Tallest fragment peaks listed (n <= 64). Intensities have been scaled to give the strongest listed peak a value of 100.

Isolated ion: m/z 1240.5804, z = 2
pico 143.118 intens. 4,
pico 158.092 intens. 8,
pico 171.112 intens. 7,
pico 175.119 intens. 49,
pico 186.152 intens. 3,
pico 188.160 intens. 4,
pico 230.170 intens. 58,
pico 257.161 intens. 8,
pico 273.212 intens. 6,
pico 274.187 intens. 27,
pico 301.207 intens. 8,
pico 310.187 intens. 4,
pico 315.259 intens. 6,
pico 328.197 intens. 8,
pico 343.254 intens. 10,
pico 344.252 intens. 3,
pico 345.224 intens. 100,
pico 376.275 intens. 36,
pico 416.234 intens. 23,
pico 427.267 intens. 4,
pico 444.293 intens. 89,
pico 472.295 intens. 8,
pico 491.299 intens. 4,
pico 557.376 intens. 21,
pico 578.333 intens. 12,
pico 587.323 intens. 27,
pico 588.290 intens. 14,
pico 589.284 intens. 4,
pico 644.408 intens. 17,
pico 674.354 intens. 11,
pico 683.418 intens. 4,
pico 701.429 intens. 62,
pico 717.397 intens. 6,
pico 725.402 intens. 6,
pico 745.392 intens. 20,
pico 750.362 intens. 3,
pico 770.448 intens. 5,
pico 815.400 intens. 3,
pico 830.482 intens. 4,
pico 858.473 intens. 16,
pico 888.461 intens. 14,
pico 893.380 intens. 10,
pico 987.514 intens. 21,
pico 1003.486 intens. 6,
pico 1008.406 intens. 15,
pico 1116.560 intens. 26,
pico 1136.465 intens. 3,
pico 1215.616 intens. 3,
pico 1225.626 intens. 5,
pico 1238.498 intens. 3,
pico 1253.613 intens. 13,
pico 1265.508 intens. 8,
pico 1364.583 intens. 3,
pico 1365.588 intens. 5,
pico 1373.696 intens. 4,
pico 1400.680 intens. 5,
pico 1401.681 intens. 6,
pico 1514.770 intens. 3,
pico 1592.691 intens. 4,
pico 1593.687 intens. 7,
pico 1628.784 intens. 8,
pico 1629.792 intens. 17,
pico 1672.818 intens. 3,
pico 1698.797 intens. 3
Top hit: (+229.16)-ADGDW(+3.99)DDQEVLDYFSDK(+229.16) [0.90]
Share of listed intensity explained: 30%
Bond coverage: 14 of 16
From protein: Bcl-2-associated transcription factor 1 (Bclaf1, Q8K019)
Neutral mass: 2479.146 Da
Residues the ladder does not order: G3-D4, W5-D6
Labelled peaks:
376.275	y1+
491.299	y2+
578.333	y3+
725.402	y4+
888.461	y5+
1003.486	y6+
1116.560	y7+
301.207	b1+
416.234	b2+
588.290	b4+
893.380	b6+
1008.406	b7+
1136.465	b8+
1265.508	b9+
1364.583	b10+
1592.691	b12+
273.212	a1+
230.170	whole tag
1365.588	b10+ iso1
1593.687	b12+ iso1

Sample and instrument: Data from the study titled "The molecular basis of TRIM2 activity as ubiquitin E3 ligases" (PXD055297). The study's record names Homo sapiens and Mus musculus. The study identifies ubiquitination substrates of the E3 ligase TRIM2 with ubiquitin-specific proximity labelling and TMT proteomics in transfected HEK293-T cells, maps TMEM106B ubiquitination sites and interactors, and profiles the full proteome of wild type versus TRIM2/TRIM3 double knockout mouse stem cell-derived neurons. Cleaved with trypsin. Precursor fragmentation: HCD.